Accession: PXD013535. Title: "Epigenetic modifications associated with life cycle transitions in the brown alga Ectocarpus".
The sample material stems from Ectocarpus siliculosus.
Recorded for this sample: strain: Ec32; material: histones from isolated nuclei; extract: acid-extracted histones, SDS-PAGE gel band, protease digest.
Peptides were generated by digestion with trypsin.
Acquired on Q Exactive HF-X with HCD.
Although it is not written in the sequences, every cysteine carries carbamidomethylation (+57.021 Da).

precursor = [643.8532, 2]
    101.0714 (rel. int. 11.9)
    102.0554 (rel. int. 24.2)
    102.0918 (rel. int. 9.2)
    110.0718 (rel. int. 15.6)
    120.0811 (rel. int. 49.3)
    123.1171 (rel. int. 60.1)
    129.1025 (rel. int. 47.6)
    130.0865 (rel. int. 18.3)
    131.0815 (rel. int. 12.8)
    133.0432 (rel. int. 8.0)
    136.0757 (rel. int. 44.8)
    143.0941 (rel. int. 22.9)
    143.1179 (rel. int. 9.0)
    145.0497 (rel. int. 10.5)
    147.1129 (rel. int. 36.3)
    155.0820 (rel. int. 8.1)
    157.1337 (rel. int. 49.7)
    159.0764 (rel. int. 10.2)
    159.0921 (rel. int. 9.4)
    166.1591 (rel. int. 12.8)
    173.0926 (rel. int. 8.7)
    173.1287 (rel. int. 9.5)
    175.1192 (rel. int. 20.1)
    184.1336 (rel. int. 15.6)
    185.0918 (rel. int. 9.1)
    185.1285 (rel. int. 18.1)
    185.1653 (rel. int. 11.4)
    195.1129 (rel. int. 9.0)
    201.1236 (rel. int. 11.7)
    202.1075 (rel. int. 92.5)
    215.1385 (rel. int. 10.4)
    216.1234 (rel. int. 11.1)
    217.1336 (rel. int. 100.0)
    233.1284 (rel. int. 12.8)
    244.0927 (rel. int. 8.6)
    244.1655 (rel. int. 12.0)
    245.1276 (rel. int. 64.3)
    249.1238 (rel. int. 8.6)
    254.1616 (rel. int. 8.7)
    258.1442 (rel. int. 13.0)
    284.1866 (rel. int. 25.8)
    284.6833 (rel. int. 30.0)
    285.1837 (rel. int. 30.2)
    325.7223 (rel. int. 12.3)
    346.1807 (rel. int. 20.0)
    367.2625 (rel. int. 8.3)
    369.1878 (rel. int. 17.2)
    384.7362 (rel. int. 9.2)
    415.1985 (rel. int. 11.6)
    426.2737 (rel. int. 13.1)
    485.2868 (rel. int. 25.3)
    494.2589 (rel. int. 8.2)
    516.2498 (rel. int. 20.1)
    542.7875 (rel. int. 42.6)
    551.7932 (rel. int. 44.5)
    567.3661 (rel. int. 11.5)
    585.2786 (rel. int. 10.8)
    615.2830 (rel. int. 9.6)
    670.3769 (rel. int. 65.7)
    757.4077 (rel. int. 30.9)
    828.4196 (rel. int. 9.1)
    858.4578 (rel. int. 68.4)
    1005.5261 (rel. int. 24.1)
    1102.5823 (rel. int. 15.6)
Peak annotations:
858.4578,y(8)
670.3769,y(6)
157.1337,a(2)
120.0811,immonium F
129.1025,y(1)-H2O
551.7932,y(10)++
542.7875,y(10)-H2O++
147.1129,y(1)
757.4077,y(7)
102.0554,immonium E
1005.5261,y(9)
130.0865,y(1)-NH3
185.1285,b(2)
1102.5823,y(10)
258.1442,y(2)-H2O
494.2589,y(9)-H2O++
Rank 1: AIPFTSPPSLEK (confidence 99%)
PTMs: none | Monoisotopic mass: 1285.6918 Da | Error: +0.0 ppm | Intensity explained: 37% | Bonds covered: 6 of 11 | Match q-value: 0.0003 | Source protein: Uncharacterized protein (Esi_0280_0004, D7FUV5) | Measured neutral mass: 1285.692 Da | Residues the ladder does not order: A1-I2, P7-E11